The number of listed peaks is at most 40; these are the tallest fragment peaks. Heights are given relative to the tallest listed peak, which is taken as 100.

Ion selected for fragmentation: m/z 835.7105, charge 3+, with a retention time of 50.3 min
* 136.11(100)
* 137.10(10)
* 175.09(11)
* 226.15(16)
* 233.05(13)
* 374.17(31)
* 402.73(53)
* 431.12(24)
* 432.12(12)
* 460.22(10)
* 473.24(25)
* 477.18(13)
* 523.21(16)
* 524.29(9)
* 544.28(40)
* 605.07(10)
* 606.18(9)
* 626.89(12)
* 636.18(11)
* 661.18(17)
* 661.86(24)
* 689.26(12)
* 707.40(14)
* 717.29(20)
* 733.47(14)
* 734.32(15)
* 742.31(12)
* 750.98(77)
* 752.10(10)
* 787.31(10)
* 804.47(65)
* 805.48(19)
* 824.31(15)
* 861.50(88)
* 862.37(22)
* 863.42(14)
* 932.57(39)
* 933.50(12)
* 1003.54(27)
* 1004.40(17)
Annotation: 136.11 (Y immonium), 175.09 (y1), 374.17 (y3), 402.73 (y7++), 473.24 (y4), 523.21 (b4), 544.28 (y5), 626.89 (b11++), 707.40 (y6), 734.32 (b6-H2O), 787.31 (b14++), 804.47 (y7), 805.48 (y7 M+1), 861.50 (y8), 932.57 (y9), 933.50 (y9 M+1), 1003.54 (y10), 1004.40 (y10 M+1)
Ranked matches:
1) ETYEQTAGDEQSYAAGPYAVAQR (99%)
Molecular formula: C107H157N29O41
Monoisotopic mass: 2504.1092 Da
Error: +0.2 ppm
Share of listed intensity explained: 61%
Backbone bonds with an ion: 11 of 22
Order taken from the database: E1-E4, Q5-Q11, S12-Y13, A21-Q22

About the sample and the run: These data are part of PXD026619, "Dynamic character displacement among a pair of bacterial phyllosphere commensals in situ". The study covers Rhizobium sp. Leaf68 and Sphingomonas sp. Leaf257. Proteolysis was carried out with trypsin. Instrument: Orbitrap Fusion; fragmentation: HCD. Low-resolution MS/MS; allow 0.5 m/z on fragment masses.